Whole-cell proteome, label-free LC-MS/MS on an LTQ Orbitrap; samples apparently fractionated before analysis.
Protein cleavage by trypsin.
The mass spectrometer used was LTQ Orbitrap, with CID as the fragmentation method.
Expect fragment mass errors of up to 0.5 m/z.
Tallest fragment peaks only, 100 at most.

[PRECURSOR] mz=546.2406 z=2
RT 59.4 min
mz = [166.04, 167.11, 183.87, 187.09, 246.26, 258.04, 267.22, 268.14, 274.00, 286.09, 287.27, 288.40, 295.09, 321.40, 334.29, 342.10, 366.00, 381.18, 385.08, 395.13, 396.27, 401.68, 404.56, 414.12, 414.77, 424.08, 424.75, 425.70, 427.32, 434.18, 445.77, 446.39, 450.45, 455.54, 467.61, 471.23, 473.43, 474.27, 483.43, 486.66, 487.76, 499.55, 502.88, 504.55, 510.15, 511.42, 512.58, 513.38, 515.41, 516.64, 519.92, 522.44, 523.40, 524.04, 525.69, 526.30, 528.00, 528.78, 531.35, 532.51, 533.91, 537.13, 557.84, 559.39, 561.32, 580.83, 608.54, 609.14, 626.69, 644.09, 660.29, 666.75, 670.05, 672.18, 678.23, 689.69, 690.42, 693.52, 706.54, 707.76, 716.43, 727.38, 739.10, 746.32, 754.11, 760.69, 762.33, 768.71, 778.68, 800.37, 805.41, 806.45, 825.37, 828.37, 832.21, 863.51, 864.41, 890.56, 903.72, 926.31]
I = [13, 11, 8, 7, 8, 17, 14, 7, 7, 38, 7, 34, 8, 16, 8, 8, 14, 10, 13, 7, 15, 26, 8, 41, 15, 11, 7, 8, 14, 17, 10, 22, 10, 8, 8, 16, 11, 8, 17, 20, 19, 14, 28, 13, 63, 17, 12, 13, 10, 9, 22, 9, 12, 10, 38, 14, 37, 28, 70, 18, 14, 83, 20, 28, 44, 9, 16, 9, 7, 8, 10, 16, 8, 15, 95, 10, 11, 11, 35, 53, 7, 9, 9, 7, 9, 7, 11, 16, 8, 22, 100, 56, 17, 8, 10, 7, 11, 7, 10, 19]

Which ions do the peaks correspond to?
166.04 → y1+
267.22 → y2+
274.00 → b3+
414.12 → y3+
531.35 → b5+
532.51 → b5+ M+1
537.13 → precursor-H2O++
561.32 → y4+
660.29 → b6-H2O+
678.23 → b6+
825.37 → b7+
926.31 → b8+

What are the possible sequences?
SSVQEFM(+15.99)TF, probability 99%

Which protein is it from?
Synaptobrevin homolog YKT6 (YKT6, O15498), residues 34 to 42.